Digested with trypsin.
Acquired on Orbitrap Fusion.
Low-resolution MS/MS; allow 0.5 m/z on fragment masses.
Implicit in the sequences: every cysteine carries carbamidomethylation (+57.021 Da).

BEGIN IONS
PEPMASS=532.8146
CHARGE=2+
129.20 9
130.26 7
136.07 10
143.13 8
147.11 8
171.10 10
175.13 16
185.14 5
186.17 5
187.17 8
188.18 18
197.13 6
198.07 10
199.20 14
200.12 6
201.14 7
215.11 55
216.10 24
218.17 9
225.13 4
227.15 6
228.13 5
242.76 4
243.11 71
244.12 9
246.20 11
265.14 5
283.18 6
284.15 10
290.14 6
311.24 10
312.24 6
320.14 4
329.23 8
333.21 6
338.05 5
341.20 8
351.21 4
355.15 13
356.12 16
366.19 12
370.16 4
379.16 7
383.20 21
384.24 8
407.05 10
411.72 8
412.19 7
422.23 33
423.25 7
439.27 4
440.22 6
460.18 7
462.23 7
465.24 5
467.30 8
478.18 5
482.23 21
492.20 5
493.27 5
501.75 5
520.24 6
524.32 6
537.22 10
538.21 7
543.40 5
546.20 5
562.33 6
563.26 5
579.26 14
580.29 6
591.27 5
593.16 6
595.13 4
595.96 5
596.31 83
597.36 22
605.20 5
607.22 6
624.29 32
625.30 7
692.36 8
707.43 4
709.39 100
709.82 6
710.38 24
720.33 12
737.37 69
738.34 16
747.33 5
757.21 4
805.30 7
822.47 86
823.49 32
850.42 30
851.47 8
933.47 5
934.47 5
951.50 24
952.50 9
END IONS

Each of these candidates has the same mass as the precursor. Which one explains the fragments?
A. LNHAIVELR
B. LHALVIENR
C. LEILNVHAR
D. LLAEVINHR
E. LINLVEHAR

C, namely LEILNVHAR. b and y ion matches: 5 for A, 3 for B, 12 for C, 6 for D and 6 for E.

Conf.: secure
Peaks accounted for: y1 at 175.13, y2 at 246.20, y3 at 383.20, y4 at 482.23, y5 at 596.31, y6 at 709.39, y6^2 at 355.15, y7 at 822.47, y8 at 951.50, b2 at 243.11, b3 at 356.12, y3-17 at 366.19, y4-17 at 465.24, y5-17 at 579.26, y6-17 at 692.36, y8-18 at 933.47, b2-18 at 225.13, a2 at 215.11, y5-17 13C at 580.29, y5 13C at 597.36, y7 13C at 823.49, y8 13C at 952.50